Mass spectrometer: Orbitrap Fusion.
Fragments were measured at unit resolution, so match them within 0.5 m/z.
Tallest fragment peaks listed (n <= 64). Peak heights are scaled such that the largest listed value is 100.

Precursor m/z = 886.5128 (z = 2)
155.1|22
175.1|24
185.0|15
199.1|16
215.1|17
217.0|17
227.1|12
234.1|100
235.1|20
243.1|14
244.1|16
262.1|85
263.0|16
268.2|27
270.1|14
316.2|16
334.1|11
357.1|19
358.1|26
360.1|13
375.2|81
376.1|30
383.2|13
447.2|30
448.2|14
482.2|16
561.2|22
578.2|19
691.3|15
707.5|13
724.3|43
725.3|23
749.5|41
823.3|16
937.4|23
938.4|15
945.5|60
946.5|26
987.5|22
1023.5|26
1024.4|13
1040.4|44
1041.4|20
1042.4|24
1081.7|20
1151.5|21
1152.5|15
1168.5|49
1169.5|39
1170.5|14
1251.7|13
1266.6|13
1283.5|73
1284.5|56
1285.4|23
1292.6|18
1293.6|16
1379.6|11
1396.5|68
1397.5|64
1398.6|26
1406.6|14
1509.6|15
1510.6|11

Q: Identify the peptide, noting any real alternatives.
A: IEDYGLK[Label:13C(6)15N(2)]PVPGDLVLK[Label:13C(6)15N(2)] - 0.99

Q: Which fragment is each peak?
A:
m/z 945.5: y9
m/z 749.5: y7
m/z 268.2: y2
m/z 358.1: b3
m/z 946.5: y9 isotope
m/z 1023.5: b9
m/z 155.1: y1
m/z 1081.7: y10
m/z 578.2: b5
m/z 1292.6: b12
m/z 215.1: a2
m/z 1293.6: b12 isotope
m/z 691.3: b6
m/z 243.1: b2
m/z 1251.7: y12
m/z 1024.4: b9 isotope

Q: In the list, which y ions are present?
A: y1, y2, y7, y9, y10 and y12.